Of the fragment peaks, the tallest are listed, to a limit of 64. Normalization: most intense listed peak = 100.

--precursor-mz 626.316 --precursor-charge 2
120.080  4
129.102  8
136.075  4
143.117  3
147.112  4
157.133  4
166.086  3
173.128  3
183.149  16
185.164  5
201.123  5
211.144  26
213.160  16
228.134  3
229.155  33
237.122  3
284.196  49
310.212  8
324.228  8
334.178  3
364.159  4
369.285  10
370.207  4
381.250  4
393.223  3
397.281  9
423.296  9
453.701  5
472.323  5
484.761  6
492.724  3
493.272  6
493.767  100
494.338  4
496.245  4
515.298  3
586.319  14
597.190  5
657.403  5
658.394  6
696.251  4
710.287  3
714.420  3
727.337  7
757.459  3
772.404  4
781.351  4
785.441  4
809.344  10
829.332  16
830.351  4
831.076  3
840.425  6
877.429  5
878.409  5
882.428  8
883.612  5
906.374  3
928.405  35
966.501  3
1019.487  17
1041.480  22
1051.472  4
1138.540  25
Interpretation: LPIVDDNDHLT, very strong
Calculated mass: 1250.6143 Da | Explained intensity: 31% | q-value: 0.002 | Species: Schaalia odontolytica | Cleavage: one end was not made by the enzyme | Residues whose order the peaks leave open: D5-D8, L10-T11
Interpreted peaks:
- y8+, 928.405
- b2+, 211.144
- y10+, 1138.540
- y9+, 1041.480
- b9+, 1019.487
- y7+, 829.332
- a2+, 183.149
- b4+, 423.296
- b3+, 324.228
- int PIV, 310.212
- b8+, 882.428
- y3+, 370.207

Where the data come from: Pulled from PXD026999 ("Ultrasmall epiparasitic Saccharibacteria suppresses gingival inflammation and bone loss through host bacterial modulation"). The sample was prepared from Schaalia odontolytica. Proteolysis was carried out with trypsin. MS/MS acquired on Orbitrap Fusion.